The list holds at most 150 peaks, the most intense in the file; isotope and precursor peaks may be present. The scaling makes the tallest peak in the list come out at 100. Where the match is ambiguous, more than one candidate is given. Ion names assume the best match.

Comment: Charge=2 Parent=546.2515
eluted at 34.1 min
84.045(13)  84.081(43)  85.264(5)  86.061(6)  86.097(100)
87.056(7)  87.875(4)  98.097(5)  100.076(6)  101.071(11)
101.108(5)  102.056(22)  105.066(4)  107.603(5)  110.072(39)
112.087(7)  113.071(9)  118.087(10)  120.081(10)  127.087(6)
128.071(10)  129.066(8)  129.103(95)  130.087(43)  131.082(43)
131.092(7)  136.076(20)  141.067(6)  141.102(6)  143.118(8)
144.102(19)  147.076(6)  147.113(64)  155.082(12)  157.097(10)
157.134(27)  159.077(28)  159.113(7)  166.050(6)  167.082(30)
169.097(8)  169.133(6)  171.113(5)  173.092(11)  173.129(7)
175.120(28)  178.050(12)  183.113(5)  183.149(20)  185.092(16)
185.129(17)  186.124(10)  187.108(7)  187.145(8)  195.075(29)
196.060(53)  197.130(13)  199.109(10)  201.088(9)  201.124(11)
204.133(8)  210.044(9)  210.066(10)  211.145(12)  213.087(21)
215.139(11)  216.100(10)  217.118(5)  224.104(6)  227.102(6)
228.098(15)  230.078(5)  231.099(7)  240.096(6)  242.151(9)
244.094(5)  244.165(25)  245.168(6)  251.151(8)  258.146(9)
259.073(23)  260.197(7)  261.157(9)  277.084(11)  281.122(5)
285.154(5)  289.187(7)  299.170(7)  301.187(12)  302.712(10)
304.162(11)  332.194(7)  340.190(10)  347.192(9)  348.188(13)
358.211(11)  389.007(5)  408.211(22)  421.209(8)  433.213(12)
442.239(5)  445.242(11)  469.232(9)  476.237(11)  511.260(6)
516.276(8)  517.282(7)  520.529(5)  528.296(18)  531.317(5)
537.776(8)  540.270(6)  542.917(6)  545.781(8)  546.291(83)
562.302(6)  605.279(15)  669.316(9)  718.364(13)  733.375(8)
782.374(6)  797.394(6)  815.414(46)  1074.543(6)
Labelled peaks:
147.11: y1
347.19: y3
476.24: y4
605.28: y5
718.36: y6
815.41: y7
408.21: y7(2+)
277.08: b2
129.10: y1-H2O
130.09: y1-NH3
258.15: y2-H2O
213.09: b2-CH4SO
259.07: b2-H2O
102.06: a1
469.23: internal PLEE
540.27: internal PLEEA
84.05: immonium E-H2O
84.08: immonium K-NH3
86.10: immonium L/I
101.11: immonium K
Shortlist:
#1 EM[Oxidation]PLEEAEK: confident
Mods: oxidation on M2 | Chemical formula: C45H74N10O19S | Calculated monoisotopic mass: 1090.4852 Da | Backbone bonds with an ion: 6 of 8 | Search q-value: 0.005 | Measured neutral mass: 1090.488 Da

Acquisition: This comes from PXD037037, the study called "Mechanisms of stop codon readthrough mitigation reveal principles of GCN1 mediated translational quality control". The study covers Caenorhabditis elegans and Homo sapiens. Protein cleavage by trypsin. Spectra were acquired by HCD fragmentation; the instrument was Q Exactive HF.